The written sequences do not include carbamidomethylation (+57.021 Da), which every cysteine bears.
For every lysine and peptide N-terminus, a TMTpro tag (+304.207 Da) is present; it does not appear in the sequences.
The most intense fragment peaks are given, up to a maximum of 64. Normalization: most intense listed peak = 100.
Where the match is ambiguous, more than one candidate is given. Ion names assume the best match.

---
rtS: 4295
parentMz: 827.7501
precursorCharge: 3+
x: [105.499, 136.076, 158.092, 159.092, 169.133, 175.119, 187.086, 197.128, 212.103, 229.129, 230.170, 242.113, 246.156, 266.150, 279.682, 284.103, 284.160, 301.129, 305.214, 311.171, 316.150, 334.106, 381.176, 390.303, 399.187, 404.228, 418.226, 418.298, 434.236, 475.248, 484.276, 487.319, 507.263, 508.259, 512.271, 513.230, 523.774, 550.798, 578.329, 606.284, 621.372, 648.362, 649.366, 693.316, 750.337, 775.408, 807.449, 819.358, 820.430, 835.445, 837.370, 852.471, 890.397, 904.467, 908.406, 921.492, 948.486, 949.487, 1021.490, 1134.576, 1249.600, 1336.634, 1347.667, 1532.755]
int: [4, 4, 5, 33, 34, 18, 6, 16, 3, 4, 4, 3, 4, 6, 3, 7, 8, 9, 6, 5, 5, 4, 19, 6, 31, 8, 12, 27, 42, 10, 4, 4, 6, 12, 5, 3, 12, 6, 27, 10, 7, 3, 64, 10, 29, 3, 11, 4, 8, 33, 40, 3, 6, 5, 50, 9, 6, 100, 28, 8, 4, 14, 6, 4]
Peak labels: 175.119 [y(1) +R] | 246.156 [y(2) +A] | 434.236 [y(4) +ST] | 606.284 [y(6) +GD] | 693.316 [y(7) +S] | 750.337 [y(8) +G] | 837.370 [y(9) +S] | 908.406 [y(10) +A] | 1021.490 [y(11) +L] | 1134.576 [y(12) +L] | 1249.600 [y(13) +D] | 1336.634 [y(14) +S] | 1532.755 [y(16) +PV] | 418.298 [b(1) +I] | 578.329 [b(2) +C] | 649.366 [b(3) +A] | 835.445 [b(4) +W] | 949.487 [b(5) +N] | 1347.667 [b(9)] | 158.092 [y(1)-NH3] | 229.129 [y(2)-NH3] | 819.358 [y(9)-H2O] | 890.397 [y(10)-H2O] | 390.303 [a(1)] | 621.372 [a(3)] | 807.449 [a(4)] | 921.492 [a(5)] | 169.133 [internal PV-CO] | 197.128 [internal PV] | 212.103 [internal NP] | 266.150 [internal PVS-H2O] | 284.160 [internal PVS] | 301.129 [internal WN] | 311.171 [internal NPV] | 316.150 [internal SDL] | 399.187 [internal PVSD] | 512.271 [internal PVSDL] | 159.092 [immonium W] | 305.214 [tag ion]
Call: ICAWNPVSDLLASGSGDSTAR (near certain)
Modified residues: only the fixed ones; Elemental formula: C99[13C]7H170N28[15N]2O36S; Monoisotopic mass: 2480.2290 Da; Precursor error: -0.2 ppm; Bonds covered: 17 of 20; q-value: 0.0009; Neutral mass: 2480.228 Da; Cleavage: one end was not made by the enzyme

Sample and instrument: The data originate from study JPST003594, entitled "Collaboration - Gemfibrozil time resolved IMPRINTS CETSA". Biological source: Homo sapiens. Experimental condition: strain: PC3; fraction: 17. Enzymatic digestion was performed using trypsin. Instrument: Q Exactive; fragmentation: HCD.